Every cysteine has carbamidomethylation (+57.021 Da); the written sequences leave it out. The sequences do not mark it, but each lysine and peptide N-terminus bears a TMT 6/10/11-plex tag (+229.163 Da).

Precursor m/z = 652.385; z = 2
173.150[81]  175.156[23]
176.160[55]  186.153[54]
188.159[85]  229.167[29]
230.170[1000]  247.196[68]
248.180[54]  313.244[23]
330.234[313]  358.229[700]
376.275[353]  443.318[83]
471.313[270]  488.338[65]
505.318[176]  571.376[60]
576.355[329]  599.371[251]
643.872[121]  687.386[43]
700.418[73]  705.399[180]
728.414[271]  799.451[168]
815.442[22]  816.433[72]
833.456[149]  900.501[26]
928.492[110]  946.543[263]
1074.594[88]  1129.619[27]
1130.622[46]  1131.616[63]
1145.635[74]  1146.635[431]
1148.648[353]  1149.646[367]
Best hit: QLQEAEK (prob. 0.99)
Calculated mass: 1302.7549 Da
Explained intensity: 72%
Bonds covered: 6 of 6
Protein: Laminin subunit gamma-1 (LAMC1, P11047)
Position in protein: 1467-1473
Assigned peaks: 376.275 -> y1, 505.318 -> y2, 576.355 -> y3, 705.399 -> y4, 833.456 -> y5, 946.543 -> y6, 358.229 -> b1, 471.313 -> b2, 599.371 -> b3, 728.414 -> b4, 799.451 -> b5, 928.492 -> b6, 687.386 -> y4-H2O, 815.442 -> y5-H2O, 816.433 -> y5-NH3, 330.234 -> a1, 443.318 -> a2, 571.376 -> a3, 700.418 -> a4, 900.501 -> a6, 643.872 -> parent-NH3++, 230.170 -> tag ion

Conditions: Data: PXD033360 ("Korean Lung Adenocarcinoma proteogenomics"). The sample analysed here came from Homo sapiens. Experimental condition: material: lung tissue; clinical group: never-smoker lung adenocarcinoma without EGFR or ALK alteration; extract: tryptic peptides, high-pH reversed-phase fraction, global proteome; fraction: 6. The peptides result from digestion with trypsin. Peptides were fragmented with HCD and the spectra were recorded on Q Exactive.